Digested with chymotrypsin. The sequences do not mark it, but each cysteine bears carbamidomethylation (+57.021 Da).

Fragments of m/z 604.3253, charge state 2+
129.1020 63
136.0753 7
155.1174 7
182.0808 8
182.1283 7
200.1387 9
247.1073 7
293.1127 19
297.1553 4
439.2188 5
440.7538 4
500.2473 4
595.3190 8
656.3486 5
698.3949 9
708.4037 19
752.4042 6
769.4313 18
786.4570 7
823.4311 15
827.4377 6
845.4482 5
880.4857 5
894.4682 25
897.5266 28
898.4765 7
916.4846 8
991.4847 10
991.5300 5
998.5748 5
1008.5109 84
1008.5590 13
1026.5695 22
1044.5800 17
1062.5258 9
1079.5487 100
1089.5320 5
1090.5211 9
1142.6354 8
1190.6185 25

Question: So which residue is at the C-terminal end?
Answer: Y = tyrosine.

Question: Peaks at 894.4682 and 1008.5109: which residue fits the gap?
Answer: gap=114.0427; residue=asparagine (N); residue mass=114.0429

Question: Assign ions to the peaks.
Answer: 182.0808 -> y1; 439.2188 -> y3; 708.4037 -> y5; 823.4311 -> y6; 894.4682 -> y7; 1008.5109 -> y8; 1079.5487 -> y9; 200.1387 -> b2; 500.2473 -> b5; 656.3486 -> b6; 769.4313 -> b7; 897.5266 -> b8; 1026.5695 -> b9; 293.1127 -> y2-H2O; 991.4847 -> y8-NH3; 1062.5258 -> y9-NH3; 182.1283 -> b2-H2O; 297.1553 -> b3-NH3; 752.4042 -> b7-NH3; 440.7538 -> b8-NH3^2+; 1008.5590 -> b9-H2O; 998.5748 -> a9; 595.3190 -> precursor-H2O^2+; 136.0753 -> immonium Y

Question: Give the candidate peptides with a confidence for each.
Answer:
* KANADRLKEY 0.99

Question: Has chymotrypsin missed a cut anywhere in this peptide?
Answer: Missed cleavage count: 1; located after L7.

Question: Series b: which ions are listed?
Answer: b2, b5, b6, b7, b8 and b9.